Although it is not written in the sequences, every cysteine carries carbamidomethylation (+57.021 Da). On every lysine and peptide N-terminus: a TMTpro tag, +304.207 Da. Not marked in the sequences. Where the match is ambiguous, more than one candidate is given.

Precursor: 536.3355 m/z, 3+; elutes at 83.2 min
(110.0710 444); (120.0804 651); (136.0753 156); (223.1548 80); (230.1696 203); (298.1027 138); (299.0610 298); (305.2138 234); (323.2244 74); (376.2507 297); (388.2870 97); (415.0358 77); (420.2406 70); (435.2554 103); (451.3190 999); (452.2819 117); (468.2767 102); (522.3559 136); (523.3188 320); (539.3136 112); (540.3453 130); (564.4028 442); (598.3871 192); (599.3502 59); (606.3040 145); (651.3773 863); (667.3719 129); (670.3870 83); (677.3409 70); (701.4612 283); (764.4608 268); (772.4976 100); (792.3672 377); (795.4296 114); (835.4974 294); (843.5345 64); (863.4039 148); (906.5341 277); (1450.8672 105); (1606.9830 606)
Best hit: AFQIAAHLK, high, 99%
PTMs: only the fixed ones | Elemental formula: C63[13C]14H125N15[15N]4O17 | Error: -0.3 ppm | Protein's organism: Mus musculus | Measured neutral mass: 1605.985 Da | Order not fixed by the main ion series: none
Labelled peaks:
- Imm-H, 110.0710
- Imm-F, 120.0804
- intact tag, 305.2138
- b1, 376.2507
- y1, 451.3190
- b2, 523.3188
- y2, 564.4028
- b3, 651.3773
- y3, 701.4612
- b4, 764.4608
- y4, 772.4976
- b5, 835.4974
- y5, 843.5345
- b6, 906.5341
- precursor, 1606.9830

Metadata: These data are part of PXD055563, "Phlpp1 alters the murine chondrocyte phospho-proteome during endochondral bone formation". Sample source (organism): Mus musculus. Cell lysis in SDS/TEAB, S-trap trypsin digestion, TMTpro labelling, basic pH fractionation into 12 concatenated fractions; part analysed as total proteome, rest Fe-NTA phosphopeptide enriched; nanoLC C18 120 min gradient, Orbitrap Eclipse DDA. Sample conditions: material: chondrocytes; extract: total protein (unenriched); fraction: 10. Protein cleavage by trypsin.